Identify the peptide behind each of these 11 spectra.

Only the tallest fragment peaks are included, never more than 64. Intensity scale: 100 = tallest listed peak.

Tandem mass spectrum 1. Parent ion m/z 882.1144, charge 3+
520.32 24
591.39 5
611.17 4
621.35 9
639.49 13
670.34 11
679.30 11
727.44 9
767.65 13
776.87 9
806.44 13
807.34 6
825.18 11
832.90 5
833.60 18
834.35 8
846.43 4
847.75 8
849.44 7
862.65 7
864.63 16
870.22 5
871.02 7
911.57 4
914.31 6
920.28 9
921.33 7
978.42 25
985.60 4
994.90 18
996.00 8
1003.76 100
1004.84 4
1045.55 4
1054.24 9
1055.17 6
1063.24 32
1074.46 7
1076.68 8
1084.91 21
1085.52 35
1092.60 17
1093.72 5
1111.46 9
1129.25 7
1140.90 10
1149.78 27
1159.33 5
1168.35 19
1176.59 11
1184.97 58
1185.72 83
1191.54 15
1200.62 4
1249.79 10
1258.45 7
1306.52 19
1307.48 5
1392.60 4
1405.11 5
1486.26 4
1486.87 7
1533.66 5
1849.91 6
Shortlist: {"FKAEYPIFDKVDVNGDNTAPIYK": "confident"}
Protein's organism: Oryza sativa
Observed mass: 2643.321 Da
Residues whose order the peaks leave open: F1-K2, P6-I7, F8-D9, K10-V11, N17-T18, P20-I21
Interpreted peaks: 520.32 [y4] | 591.39 [y5] | 621.35 [b5-H2O] | 639.49 [b5] | 670.34 [b11²⁺] | 727.44 [b12²⁺] | 767.65 [y14²⁺] | 776.87 [b13²⁺] | 806.44 [y7] | 807.34 [y7+i] | 825.18 [y15²⁺ or b14-H2O²⁺] | 849.44 [b7] | 862.65 [b15²⁺] | 920.28 [b16²⁺] | 978.42 [y9] | 1003.76 [y18²⁺] | 1054.24 [b19-H2O²⁺] | 1063.24 [b19²⁺] | 1074.46 [y10-H2O] | 1085.52 [y19²⁺] | 1092.60 [y10] | 1093.72 [y10+i] | 1111.46 [b9 or b20²⁺] | 1149.78 [y20²⁺] | 1168.35 [b21²⁺] | 1184.97 [y21²⁺] | 1191.54 [y11] | 1249.79 [b22²⁺] | 1306.52 [y12] | 1307.48 [y12+i] | 1533.66 [y14]

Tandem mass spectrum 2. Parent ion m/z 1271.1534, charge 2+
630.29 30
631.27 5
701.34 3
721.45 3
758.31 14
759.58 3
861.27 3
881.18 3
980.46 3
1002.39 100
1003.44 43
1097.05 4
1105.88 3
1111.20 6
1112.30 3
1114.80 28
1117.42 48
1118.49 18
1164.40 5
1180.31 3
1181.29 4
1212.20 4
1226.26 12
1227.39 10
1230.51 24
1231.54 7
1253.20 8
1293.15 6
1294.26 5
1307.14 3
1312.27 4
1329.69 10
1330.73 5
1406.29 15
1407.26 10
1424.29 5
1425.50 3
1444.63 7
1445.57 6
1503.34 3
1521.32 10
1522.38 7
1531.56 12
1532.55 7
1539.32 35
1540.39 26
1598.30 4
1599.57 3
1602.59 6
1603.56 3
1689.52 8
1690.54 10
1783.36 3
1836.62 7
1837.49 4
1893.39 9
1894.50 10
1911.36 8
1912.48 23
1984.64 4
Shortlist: {"LTVPFFFSASDVLDPFGAPTSLGR": "confident"}
Protein's organism: Oryza sativa
Observed mass: 2540.292 Da
Residues whose order the peaks leave open: L1-V3, P4-F6, P15-F16, P19-R24
Interpreted peaks: 630.29 [y6] | 631.27 [y6+i] | 701.34 [y7] | 758.31 [y8] | 1002.39 [y10] | 1003.44 [y10+i] | 1114.80 [y21²⁺] | 1117.42 [y11] | 1118.49 [y11+i] | 1230.51 [y12] | 1231.54 [y12+i] | 1329.69 [y13] | 1330.73 [y13+i] | 1444.63 [y14] | 1445.57 [y14+i] | 1531.56 [y15] | 1532.55 [y15+i] | 1539.32 [b14] | 1540.39 [b14+i] | 1602.59 [y16] | 1603.56 [y16+i] | 1689.52 [y17] | 1690.54 [y17+i] | 1836.62 [y18] | 1837.49 [y18+i]

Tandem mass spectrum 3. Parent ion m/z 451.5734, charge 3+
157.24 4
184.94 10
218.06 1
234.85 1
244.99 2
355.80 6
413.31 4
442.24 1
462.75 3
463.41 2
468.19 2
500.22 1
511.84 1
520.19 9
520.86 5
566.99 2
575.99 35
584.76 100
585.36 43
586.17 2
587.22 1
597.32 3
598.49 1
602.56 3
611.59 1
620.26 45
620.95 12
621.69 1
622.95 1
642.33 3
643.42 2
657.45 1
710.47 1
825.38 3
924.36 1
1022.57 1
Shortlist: {"LAEDVDLEHIAK": "confident"}
Protein's organism: Oryza sativa
Observed mass: 1351.698 Da
Residues whose order the peaks leave open: H9-K12
Interpreted peaks: 184.94 [b2] | 355.80 [y6²⁺] | 413.31 [y7²⁺] | 462.75 [y8²⁺] | 468.19 [y4] | 520.19 [y9²⁺] | 575.99 [y10-H2O²⁺] | 584.76 [y10²⁺] | 597.32 [y5] | 598.49 [y5+i] | 620.26 [y11²⁺] | 825.38 [y7]

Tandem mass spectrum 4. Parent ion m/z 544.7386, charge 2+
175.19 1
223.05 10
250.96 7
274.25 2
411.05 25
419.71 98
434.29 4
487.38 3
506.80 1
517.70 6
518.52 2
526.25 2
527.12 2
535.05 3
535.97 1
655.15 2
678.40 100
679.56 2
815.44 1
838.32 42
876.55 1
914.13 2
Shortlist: {"SYC[Carbamidomethyl]PFC[Carbamidomethyl]VR": "confident"}
Protein's organism: Oryza sativa
Observed mass: 1087.463 Da
Residues whose order the peaks leave open: S1-Y2, P4-F5
Interpreted peaks: 175.19 [y1] | 223.05 [a2] | 250.96 [b2] | 274.25 [y2] | 411.05 [b3] | 419.71 [y6²⁺] | 434.29 [y3] | 678.40 [y5] | 679.56 [y5+i] | 838.32 [y6] | 914.13 [b7]

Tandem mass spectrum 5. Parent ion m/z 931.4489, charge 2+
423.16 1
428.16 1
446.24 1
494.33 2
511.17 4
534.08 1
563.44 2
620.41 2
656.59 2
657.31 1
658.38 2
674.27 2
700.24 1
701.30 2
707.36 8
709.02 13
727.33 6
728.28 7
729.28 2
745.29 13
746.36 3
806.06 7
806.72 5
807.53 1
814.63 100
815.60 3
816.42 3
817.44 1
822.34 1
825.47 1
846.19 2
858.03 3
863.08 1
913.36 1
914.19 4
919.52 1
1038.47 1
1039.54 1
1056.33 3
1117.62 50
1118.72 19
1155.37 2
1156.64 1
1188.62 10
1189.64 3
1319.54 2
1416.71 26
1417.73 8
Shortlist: {"FSPNPMAPTIVSGSWDR": "confident"}
Protein's organism: Oryza sativa
Observed mass: 1860.883 Da
Residues whose order the peaks leave open: P3-N4, P5-M6, P8-I10, G13-R17
Interpreted peaks: 620.41 [y5] | 674.27 [b6] | 707.36 [y6] | 709.02 [y13²⁺] | 727.33 [b7-H2O] | 728.28 [b7-NH3] | 729.28 [b7-NH3+i] | 745.29 [b7] | 746.36 [b7+i] | 814.63 [y15²⁺] | 858.03 [y16²⁺] | 1056.33 [b10] | 1117.62 [y10] | 1118.72 [y10+i] | 1188.62 [y11] | 1189.64 [y11+i] | 1416.71 [y13] | 1417.73 [y13+i]

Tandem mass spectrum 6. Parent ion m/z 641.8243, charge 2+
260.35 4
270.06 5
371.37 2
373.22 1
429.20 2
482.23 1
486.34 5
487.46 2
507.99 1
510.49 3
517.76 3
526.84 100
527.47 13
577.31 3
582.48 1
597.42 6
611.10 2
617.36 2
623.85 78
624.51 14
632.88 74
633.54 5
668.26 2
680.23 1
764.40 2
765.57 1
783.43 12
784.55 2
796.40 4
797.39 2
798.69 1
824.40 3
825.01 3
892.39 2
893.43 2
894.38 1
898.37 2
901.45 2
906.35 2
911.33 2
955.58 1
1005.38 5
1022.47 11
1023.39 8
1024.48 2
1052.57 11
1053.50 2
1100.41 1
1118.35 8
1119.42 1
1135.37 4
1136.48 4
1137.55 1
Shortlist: {"ETPGDWSHIIK": "confident"}
Protein's organism: Oryza sativa
Observed mass: 1281.634 Da
Residues whose order the peaks leave open: P3-D5, H8-I9, I10-K11
Interpreted peaks: 260.35 [y2] | 510.49 [y4] | 517.76 [y9-H2O²⁺] | 526.84 [y9²⁺] | 577.31 [y10²⁺] | 597.42 [y5] | 632.88 [precursor-H2O²⁺] | 783.43 [y6] | 784.55 [y6+i] | 1005.38 [b9-H2O] | 1052.57 [y9] | 1053.50 [y9+i] | 1118.35 [b10-H2O] | 1119.42 [b10-H2O+i]

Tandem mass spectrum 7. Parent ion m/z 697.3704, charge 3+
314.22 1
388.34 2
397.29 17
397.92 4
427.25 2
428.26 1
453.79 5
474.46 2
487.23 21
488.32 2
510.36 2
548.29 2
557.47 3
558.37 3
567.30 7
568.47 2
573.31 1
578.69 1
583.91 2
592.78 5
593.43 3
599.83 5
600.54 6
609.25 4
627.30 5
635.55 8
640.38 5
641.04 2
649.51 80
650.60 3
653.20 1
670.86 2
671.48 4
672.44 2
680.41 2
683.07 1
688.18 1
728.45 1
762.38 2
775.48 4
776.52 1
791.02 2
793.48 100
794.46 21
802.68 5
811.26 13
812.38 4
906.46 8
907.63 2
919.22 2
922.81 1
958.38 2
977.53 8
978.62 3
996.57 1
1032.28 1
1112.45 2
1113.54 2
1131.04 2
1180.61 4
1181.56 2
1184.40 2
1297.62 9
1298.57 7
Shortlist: {"GKAMVPTDLSIAIPEGTYAR": "confident"}
Observed mass: 2089.089 Da
Residues whose order the peaks leave open: G1-V5, P6-I11, P14-G16, T17-R20
Interpreted peaks: 397.29 [y7²⁺] | 453.79 [y8²⁺] | 487.23 [b5] | 488.32 [b5+i] | 510.36 [y4] | 557.47 [b11²⁺] | 583.91 [b12-H2O²⁺] | 592.78 [b12²⁺] | 640.38 [b13-H2O²⁺] | 649.51 [b13²⁺] | 791.02 [b16²⁺] | 793.48 [y7] | 794.46 [y7+i] | 802.68 [y15²⁺] | 906.46 [y8] | 907.63 [y8+i] | 977.53 [y9] | 978.62 [y9+i] | 1113.54 [b11] | 1297.62 [b13] | 1298.57 [b13+i]

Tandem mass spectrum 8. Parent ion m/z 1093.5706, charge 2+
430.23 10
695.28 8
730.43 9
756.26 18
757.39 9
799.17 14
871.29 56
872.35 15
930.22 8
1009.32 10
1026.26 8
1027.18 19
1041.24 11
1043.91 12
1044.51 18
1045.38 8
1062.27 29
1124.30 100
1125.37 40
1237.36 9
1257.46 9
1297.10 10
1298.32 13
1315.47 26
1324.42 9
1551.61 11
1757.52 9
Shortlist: {"SFVTSILNSLPGVDPNDPSVK": "probable"}
Protein's organism: Oryza sativa
Observed mass: 2185.127 Da
Residues whose order the peaks leave open: S1-I6, L7-N8, G12-V13, P15-D17, P18-K21
Interpreted peaks: 430.23 [y4] | 730.43 [b7-H2O] | 756.26 [y7] | 757.39 [y7+i] | 871.29 [y8] | 872.35 [y8+i] | 1009.32 [y10-H2O] | 1027.18 [y10] | 1044.51 [b10-H2O] | 1062.27 [b10] | 1124.30 [y11] | 1125.37 [y11+i] | 1237.36 [y12] | 1298.32 [b13-NH3] | 1315.47 [b13] | 1324.42 [y13] | 1551.61 [y15]

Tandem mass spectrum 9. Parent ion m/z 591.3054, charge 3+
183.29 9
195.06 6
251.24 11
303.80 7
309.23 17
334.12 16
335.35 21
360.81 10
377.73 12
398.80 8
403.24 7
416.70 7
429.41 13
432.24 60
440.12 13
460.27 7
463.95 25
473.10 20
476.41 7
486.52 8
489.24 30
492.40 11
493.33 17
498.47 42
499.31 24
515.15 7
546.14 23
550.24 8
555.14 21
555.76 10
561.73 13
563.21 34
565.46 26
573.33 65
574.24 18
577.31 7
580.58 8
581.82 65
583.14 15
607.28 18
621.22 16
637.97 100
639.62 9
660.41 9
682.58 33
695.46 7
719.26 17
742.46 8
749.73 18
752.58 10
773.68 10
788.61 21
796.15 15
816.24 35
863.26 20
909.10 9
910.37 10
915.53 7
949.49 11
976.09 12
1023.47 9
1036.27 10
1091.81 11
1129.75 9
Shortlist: {"HVQLQQELNALYC[Carbamidomethyl]R": "probable"}
Observed mass: 1770.894 Da
Residues whose order the peaks leave open: H1-Q3, L4-Q5, Q6-E7, A10-L11, C13-R14
Interpreted peaks: 183.29 [b3²⁺] | 303.80 [b5²⁺] | 335.35 [y2] | 398.80 [y6²⁺] | 432.24 [b7²⁺] | 489.24 [b8²⁺] | 498.47 [y3] | 546.14 [b9²⁺] | 637.97 [b11²⁺] | 682.58 [y5] | 695.46 [y11-H2O²⁺]

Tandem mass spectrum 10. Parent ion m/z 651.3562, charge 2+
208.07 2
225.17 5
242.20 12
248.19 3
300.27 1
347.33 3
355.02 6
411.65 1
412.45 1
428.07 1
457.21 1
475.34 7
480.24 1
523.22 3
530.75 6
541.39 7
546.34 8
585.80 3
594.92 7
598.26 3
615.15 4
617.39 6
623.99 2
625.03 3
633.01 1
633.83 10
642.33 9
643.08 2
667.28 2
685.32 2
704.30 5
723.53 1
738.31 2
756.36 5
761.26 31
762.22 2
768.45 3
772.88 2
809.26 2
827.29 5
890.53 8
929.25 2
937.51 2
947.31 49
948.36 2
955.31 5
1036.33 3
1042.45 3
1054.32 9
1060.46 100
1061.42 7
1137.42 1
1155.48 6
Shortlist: {"IQLGEGSAAQVTK": "confident"}
Observed mass: 1300.698 Da
Residues whose order the peaks leave open: none
Interpreted peaks: 225.17 [b2-NH3] | 242.20 [b2] | 248.19 [y2] | 347.33 [y3] | 355.02 [b3] | 475.34 [y4] | 523.22 [b5-H2O] | 530.75 [y11²⁺] | 541.39 [b5] | 546.34 [y5] | 594.92 [y12²⁺] | 598.26 [b6] | 617.39 [y6] | 642.33 [precursor-H2O²⁺] | 667.28 [b7-H2O] | 685.32 [b7] | 704.30 [y7] | 738.31 [b8-H2O] | 756.36 [b8] | 761.26 [y8] | 762.22 [y8+i] | 809.26 [b9-H2O] | 827.29 [b9] | 890.53 [y9] | 929.25 [y10-H2O] | 947.31 [y10] | 948.36 [y10+i] | 955.31 [b10] | 1036.33 [b11-H2O] | 1042.45 [y11-H2O] | 1054.32 [b11] | 1060.46 [y11] | 1061.42 [y11+i] | 1155.48 [b12]

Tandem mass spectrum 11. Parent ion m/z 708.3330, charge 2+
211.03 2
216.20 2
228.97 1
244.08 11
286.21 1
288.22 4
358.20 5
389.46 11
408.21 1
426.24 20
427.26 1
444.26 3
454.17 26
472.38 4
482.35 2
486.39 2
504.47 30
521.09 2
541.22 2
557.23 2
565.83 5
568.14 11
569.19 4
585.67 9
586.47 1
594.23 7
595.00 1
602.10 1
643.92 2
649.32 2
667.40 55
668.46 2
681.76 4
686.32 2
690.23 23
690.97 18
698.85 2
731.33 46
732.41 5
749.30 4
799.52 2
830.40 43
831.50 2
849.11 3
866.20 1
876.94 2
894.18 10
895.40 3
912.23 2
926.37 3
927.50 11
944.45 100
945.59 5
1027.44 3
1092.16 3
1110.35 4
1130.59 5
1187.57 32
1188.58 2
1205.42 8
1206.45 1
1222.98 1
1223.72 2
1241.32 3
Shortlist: {"EVGWNYYDTIR": "confident"}
Observed mass: 1414.651 Da
Residues whose order the peaks leave open: E1-V2, I10-R11
Interpreted peaks: 288.22 [y2] | 389.46 [y3] | 444.26 [a4] | 454.17 [b4-H2O] | 472.38 [b4] | 486.39 [y4-H2O] | 504.47 [y4] | 565.83 [y8²⁺] | 568.14 [b5-H2O] | 594.23 [y9²⁺] | 649.32 [y5-H2O] | 667.40 [y5] | 668.46 [y5+i] | 731.33 [b6-H2O] | 749.30 [b6] | 830.40 [y6] | 831.50 [y6+i] | 926.37 [y7-H2O] | 927.50 [y7-NH3] | 944.45 [y7] | 945.59 [y7+i] | 1027.44 [b8] | 1110.35 [b9-H2O] | 1130.59 [y8] | 1187.57 [y9] | 1188.58 [y9+i]

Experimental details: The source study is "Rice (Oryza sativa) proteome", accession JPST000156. Sample source (organism): Oryza sativa. The protease used was trypsin. The mass spectrometer was LTQ Orbitrap. The fragment scans are low resolution (about ±0.5 m/z).